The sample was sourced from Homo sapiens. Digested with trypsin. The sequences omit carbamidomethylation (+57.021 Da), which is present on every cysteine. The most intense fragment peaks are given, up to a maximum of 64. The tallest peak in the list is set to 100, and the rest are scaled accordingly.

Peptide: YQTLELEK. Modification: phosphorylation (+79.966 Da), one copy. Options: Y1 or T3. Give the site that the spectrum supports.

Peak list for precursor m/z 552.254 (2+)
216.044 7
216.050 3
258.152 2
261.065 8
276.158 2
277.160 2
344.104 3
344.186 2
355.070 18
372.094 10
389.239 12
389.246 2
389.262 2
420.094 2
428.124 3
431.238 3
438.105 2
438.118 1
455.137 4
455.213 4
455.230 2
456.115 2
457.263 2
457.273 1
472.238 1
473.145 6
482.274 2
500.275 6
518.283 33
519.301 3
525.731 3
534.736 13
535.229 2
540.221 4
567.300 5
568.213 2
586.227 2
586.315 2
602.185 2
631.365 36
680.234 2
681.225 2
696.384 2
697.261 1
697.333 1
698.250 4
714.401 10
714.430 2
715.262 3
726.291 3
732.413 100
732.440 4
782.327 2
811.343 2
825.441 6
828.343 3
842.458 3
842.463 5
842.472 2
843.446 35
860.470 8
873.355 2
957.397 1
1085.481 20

Localized to Y1: Y(ph)QTLELEK. The ions b_2 at 372.094, y_6 at 732.413 and y_7 at 860.470 fit Y1 and not T3.

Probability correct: 99%
Annotation: a_1 (216.04), y_2 (276.16), a_2 (344.10), b_2-NH3 (355.07), b_2 (372.09), y_3 (389.24), b_3-H2O (455.14), b_3-NH3 (456.12), TLEL internal (457.26), QTLE internal (472.24), b_3 (473.15), y_4-H2O (500.28), y_4 (518.28), b_4-H2O (568.21), b_4 (586.23), y_5 (631.37), b_5-H2O (697.26), b_5-NH3 (698.25), y_6-H2O (714.40), b_5 (715.26), y_6 (732.41), y_7-H2O (842.46), y_7-NH3 (843.45), y_7 (860.47), b_7 (957.40)